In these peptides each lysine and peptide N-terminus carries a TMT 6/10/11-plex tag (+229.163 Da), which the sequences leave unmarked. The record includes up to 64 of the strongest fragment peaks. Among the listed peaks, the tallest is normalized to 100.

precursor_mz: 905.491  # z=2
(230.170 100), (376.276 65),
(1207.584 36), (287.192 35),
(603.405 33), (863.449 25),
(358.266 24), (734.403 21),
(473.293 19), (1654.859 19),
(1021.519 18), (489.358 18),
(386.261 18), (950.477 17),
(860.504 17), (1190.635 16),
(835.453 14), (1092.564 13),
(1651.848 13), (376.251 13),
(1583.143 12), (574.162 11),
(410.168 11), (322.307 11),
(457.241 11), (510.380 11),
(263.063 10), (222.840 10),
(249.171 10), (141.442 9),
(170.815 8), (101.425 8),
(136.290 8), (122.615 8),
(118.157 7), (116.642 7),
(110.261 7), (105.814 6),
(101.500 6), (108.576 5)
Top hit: GVSFNESAADNLK
Match probability: 99%
Elemental formula: C73[13C]8H130N18[15N]2O26 | Bond coverage: 12 of 12 | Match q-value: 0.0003 | From protein: Granule associated Rac and RHOG effector 1 (GARRE1, A0A8C0Q3J4) | Protein positions: 352-364 | Precursor neutral mass: 1808.967 Da | Residues the ladder does not order: none
Matched peaks:
m/z 376.276: y1
m/z 489.358: y2
m/z 603.405: y3
m/z 860.504: y6
m/z 1190.635: y9
m/z 287.192: b1
m/z 386.261: b2
m/z 473.293: b3
m/z 734.403: b5
m/z 863.449: b6
m/z 950.477: b7
m/z 1021.519: b8
m/z 1092.564: b9
m/z 1207.584: b10
m/z 358.266: a2
m/z 835.453: a6
m/z 230.170: tag ion

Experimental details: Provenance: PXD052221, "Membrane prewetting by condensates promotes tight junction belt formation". Taxon: Canis lupus familiaris. Sample conditions: strain: MDCK-II. The proteins had been digested by trypsin. Mass spectrometer: Orbitrap Fusion Lumos.